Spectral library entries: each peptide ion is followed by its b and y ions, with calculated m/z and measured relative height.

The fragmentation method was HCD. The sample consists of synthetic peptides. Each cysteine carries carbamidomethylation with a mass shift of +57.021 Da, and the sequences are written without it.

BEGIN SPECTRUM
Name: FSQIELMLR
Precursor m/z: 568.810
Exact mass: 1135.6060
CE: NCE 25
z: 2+
175.1190  0.126 "y1+"
235.1077  0.241 "b2+"
288.2030  0.173 "y2+"
331.1887  0.016 "y5++"
363.1663  0.314 "b3+"
387.7307  0.010 "y6++"
419.2435  0.269 "y3+"
451.7600  0.211 "y7++"
476.2504  0.137 "b4+"
495.2761  0.100 "y8++"
532.3276  0.352 "y4+"
605.2930  0.051 "b5+"
661.3702  1.000 "y5+"
718.3770  0.040 "b6+"
774.4542  0.911 "y6+"
849.4175  0.020 "b7+"
902.5128  0.419 "y7+"
962.5016  0.008 "b8+"
989.5448  0.289 "y8+"
END SPECTRUM

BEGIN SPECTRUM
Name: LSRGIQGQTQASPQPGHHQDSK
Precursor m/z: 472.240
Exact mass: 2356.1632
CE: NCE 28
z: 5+
147.1128  0.055 "y1+"
201.1234  0.045 "b2+"
234.1448  0.345 "y2+"
328.1979  0.058 "b6++"
349.1718  0.029 "y3+"
356.7086  0.036 "b7++"
376.1777  0.033 "y6++"
377.5161  0.288 "y10+++"
404.6884  0.029 "y7++"
406.5268  0.062 "y11+++"
420.7379  0.165 "b8++"
453.2148  0.884 "y8++"
471.2618  0.244 "b9++"
472.8920  0.609 "y13+++"
477.2303  0.048 "y4+"
506.5746  0.031 "y14+++"
517.2441  0.074 "y9++"
527.3300  0.111 "b5+"
535.2911  0.210 "b10++"
549.2607  0.047 "y15+++"
565.7705  1.000 "y10++"
570.8096  0.230 "b11++"
609.2865  0.267 "y11++"
614.2892  0.122 "y5+"
644.8051  0.227 "y12++"
655.3886  0.164 "b6+"
712.4100  0.048 "b7+"
751.3482  0.039 "y6+"
840.4686  0.092 "b8+"
905.4224  0.683 "y8+"
941.5163  0.047 "b9+"
END SPECTRUM

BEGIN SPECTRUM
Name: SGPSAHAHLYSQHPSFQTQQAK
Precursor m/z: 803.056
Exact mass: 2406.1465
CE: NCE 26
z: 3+
147.1128  0.095 "y1+"
400.1827  0.120 "b5+"
517.7669  0.377 "y9++"
537.2416  0.156 "b6+"
586.2964  0.137 "y10++"
608.2787  0.158 "b7+"
687.3209  0.743 "b13++"
693.8417  0.123 "y12++"
775.3734  0.198 "y13++"
831.9153  0.129 "y14++"
900.4448  0.211 "y15++"
935.9634  0.249 "y16++"
937.4738  0.188 "y8+"
1004.4929  0.367 "y17++"
1031.4799  0.096 "b19++"
1034.5265  1.000 "y9+"
1083.5273  0.079 "y19++"
1095.5092  0.185 "b20++"
1132.0538  0.136 "y20++"
1236.5756  0.184 "b12+"
1373.6345  0.136 "b13+"
END SPECTRUM